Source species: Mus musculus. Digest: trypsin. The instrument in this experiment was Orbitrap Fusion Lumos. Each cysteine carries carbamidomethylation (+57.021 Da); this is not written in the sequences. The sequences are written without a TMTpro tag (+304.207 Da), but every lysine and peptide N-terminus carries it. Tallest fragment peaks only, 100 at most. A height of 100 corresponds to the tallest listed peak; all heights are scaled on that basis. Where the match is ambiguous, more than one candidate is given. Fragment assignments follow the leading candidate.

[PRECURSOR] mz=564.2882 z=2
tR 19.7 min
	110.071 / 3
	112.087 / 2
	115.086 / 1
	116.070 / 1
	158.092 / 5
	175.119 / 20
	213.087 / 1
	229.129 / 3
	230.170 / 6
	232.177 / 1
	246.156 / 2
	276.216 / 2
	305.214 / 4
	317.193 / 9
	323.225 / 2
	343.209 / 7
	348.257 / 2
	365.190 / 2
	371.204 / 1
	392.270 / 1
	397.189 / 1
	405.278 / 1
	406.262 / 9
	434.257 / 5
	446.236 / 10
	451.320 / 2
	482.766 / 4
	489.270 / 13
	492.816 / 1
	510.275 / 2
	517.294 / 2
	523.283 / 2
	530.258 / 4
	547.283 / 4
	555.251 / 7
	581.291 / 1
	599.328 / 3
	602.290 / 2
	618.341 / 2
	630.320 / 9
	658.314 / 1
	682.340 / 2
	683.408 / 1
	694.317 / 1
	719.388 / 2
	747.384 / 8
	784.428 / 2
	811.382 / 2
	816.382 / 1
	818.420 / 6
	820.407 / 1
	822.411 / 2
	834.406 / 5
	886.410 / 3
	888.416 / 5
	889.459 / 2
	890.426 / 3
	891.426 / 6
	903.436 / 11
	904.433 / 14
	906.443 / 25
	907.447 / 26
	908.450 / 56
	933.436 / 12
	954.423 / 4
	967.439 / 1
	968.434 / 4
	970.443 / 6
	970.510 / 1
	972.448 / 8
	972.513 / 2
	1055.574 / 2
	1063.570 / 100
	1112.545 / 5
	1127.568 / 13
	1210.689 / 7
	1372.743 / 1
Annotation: R-NH3 immonium (112.087) | y_1-NH3 (158.092) | y_1 (175.119) | y_2-NH3 (229.129) | y_2 (246.156) | intact tag (305.214) | y_3 (317.193) | a_1 (406.262) | b_1 (434.257) | y_4 (446.236) | b_2-CH4SO (517.294) | y_5-NH3 (530.258) | y_5 (547.283) | b_2 (581.291) | b_3-CH4SO (618.341) | y_6-CH4SO (630.320) | b_3 (682.340) | y_6 (694.317) | b_4-CH4SO (747.384) | b_4 (811.382) | b_5-CH4SO (818.420) | b_6-CH4SO (889.459) | precursor (1127.568)
Match: EM[Oxidation]TEAAR
Match confidence: secure, 99%
Elemental formula: C39[13C]7H79N11[15N]2O17S; Calculated mass: 1126.5613 Da